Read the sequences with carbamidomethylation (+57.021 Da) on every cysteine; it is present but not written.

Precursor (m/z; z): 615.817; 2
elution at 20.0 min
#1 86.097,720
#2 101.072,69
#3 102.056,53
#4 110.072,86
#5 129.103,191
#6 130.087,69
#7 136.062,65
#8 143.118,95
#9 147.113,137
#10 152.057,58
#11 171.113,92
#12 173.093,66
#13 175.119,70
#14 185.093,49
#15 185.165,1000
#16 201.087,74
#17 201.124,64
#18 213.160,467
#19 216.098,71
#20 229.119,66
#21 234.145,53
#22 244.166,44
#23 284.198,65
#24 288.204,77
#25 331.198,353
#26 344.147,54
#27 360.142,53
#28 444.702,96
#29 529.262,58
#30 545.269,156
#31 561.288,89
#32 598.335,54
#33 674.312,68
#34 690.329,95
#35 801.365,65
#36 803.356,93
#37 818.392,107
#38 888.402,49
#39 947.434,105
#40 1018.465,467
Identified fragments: 185.165 [a2], 86.097 [imm L/I], 213.160 [b2], 1018.465 [y9], 331.198 [y3], 129.103 [y1-H2O], 147.113 [y1], 818.392 [y7], 947.434 [y8], 143.118 [int(VA-CO)], 690.329 [y6], 171.113 [int(VA)], 561.288 [y5], 201.087 [int(AE)], 101.072 [imm Q], 130.087 [y1-NH3], 173.093 [int(AE-CO)], 801.365 [y7-NH3], 284.198 [b3], 234.145 [y2], 360.142 [int(ETE)], 102.056 [imm E], 185.093 [int(PS)]
Likeliest peptide: LVAEQETEPSK
Reliability: 0.99
PTMs: none
Formula: C52H87N13O21
Calculated monoisotopic mass: 1229.6139 Da
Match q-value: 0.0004
Protein: Cell cycle progression protein 1 (CCPG1, Q9ULG6)
Protein's organism: Homo sapiens
Precursor neutral mass: 1229.619 Da
Order not shown by the fragments: L1-V2, T7-E8

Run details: Sample source (organism): Homo sapiens. Sample conditions: treatment: vehicle (DMSO); time: 7 h; method: label-free. The digesting enzyme was trypsin. The peptide ions were fragmented by HCD.